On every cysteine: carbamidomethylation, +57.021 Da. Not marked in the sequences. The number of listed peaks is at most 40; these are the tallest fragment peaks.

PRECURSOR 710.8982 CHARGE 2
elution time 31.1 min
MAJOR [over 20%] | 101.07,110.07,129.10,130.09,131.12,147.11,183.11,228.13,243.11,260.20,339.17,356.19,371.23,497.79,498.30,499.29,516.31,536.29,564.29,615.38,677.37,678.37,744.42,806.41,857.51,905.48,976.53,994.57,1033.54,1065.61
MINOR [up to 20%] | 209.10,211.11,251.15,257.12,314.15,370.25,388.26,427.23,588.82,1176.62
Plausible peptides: {"LNQAHIEVQQLK": 0.99}
Calculated monoisotopic mass: 1419.7834 Da
Share of listed intensity explained: 90%
Bond coverage: 10 of 11
Source protein: Outer dense fiber of sperm tails 2 (ODF2, A0AC11E7G9)
Location: 605-616
Peaks accounted for: imm Q (101.07), imm H (110.07), y1-H2O (129.10), y1-NH3 (130.09), y1 (147.11), internal AH (209.10), b2-NH3 (211.11), b2 (228.13), internal NQ (243.11), internal HI (251.15), internal QQ (257.12), y2 (260.20), internal NQA (314.15), b3-NH3 (339.17), b3 (356.19), y3-H2O (370.25), y3-NH3 (371.23), y3 (388.26), b4 (427.23), y8++ (497.79), y4-NH3 (499.29), y4 (516.31), a5 (536.29), b5 (564.29), y10-NH3++ (588.82), y5 (615.38), b6 (677.37), y6 (744.42), b7 (806.41), y7 (857.51), b8 (905.48), y8 (994.57), b9 (1033.54), y9 (1065.61)

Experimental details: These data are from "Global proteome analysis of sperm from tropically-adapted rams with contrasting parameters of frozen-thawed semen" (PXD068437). Organism: Ovis aries. Sample conditions: strain: hair sheep. Enzymatic digestion was performed using trypsin. Analysis was carried out on Q Exactive Plus.